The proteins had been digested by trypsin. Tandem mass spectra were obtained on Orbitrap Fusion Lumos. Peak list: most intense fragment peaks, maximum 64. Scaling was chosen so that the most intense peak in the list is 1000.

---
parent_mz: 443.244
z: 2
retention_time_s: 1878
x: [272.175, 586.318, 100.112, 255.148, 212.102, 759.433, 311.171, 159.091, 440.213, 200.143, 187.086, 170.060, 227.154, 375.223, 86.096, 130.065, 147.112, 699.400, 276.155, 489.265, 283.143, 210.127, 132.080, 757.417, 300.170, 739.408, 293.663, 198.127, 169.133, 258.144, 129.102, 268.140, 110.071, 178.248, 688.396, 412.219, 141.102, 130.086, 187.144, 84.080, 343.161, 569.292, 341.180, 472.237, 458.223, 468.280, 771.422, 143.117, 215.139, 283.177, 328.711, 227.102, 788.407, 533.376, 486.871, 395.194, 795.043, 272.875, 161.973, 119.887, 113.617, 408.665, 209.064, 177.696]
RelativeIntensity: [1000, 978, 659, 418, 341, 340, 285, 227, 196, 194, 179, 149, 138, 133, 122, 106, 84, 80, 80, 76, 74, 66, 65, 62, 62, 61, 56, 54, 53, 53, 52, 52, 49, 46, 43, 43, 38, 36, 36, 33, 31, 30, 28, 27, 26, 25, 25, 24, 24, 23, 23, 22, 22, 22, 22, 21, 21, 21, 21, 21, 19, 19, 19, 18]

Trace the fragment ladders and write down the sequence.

Precursor at m/z 443.244 and 2+, hence neutral mass 884.473 Da.

From the C-terminus, the y series, with water plus one proton (19.018) as its origin:
y1 147.112: +128.094 = K
y2 276.155: +129.043 = E
y3 375.223: +99.068 = V
y4 489.265: +114.042 = N
y5 586.318: +97.053 = P
y6 699.400: +113.082 = L/I
Gap from the last y ion to MH+: 186.08 = W

So the match is WIPNVEK, and its mass works out to 884.476 Da. These steps cannot tell L from I.

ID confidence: 99%
Explained peaks:
* 147.112 = y1
* 276.155 = y2
* 375.223 = y3
* 489.265 = y4
* 586.318 = y5
* 293.663 = y5++
* 699.400 = y6
* 300.170 = b2
* 129.102 = y1-H2O
* 130.086 = y1-NH3
* 258.144 = y2-H2O
* 472.237 = y4-NH3
* 569.292 = y5-NH3
* 272.175 = a2
* 212.102 = int. PN
* 311.171 = int. PNV
* 343.161 = int. NVE
* 440.213 = int. PNVE
* 84.080 = K-NH3 immonium
* 86.096 = L/I immonium
* 159.091 = W immonium